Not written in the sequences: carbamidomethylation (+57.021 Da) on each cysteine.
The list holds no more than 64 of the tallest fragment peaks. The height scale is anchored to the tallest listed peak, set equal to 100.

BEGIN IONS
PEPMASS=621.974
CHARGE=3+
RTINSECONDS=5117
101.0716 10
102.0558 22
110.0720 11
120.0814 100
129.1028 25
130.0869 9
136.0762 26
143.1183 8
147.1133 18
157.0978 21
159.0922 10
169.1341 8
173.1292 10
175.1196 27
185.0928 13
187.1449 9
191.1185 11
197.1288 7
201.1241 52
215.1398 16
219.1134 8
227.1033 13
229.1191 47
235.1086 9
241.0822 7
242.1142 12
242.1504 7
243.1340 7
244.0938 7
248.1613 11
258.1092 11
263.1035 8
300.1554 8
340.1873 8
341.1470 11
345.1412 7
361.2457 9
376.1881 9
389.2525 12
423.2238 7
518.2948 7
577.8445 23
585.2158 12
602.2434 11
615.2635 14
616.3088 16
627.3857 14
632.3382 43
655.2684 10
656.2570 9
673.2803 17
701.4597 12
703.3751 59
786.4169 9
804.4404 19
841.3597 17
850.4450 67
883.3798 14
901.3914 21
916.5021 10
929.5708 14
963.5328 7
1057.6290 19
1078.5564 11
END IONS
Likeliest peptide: QETQDALDIFANETLR
Estimated confidence: confident, 99%
Molecular formula: C79H126N22O30 | Bonds covered: 11 of 15 | Protein: Phospholipid-transporting ATPase IC (ATP8B1, O43520) | Location: 637-652 | Precursor neutral mass: 1862.900 Da | Residues the ladder does not order: Q1-E2, T3-D5, T14-L15
Peak labels:
101.0716 a1
102.0558 imm. E
120.0814 imm. F
175.1196 y1
187.1449 int TL-CO
191.1185 int FA-CO
197.1288 int TL-H2O
201.1241 int LD-CO
215.1398 int TL
219.1134 int FA
229.1191 int LD
241.0822 b2-NH3
244.0938 int QD
258.1092 b2
300.1554 int DAL
341.1470 b3-H2O
345.1412 int TQD
376.1881 int DIF
389.2525 y3
518.2948 y4
585.2158 b5-NH3
602.2434 b5
632.3382 y5
655.2684 b6-H2O
656.2570 b6-NH3
673.2803 b6
703.3751 y6
850.4450 y7
883.3798 b8-H2O
901.3914 b8
963.5328 y8
1078.5564 y9

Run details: This one is from Homo sapiens. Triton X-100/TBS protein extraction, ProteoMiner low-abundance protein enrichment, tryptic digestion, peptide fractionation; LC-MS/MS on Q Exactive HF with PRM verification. The sample: material: bladder tissue; method: LC-MS/MS, Q Exactive HF. The proteins had been digested by trypsin. The fragmentation method was HCD.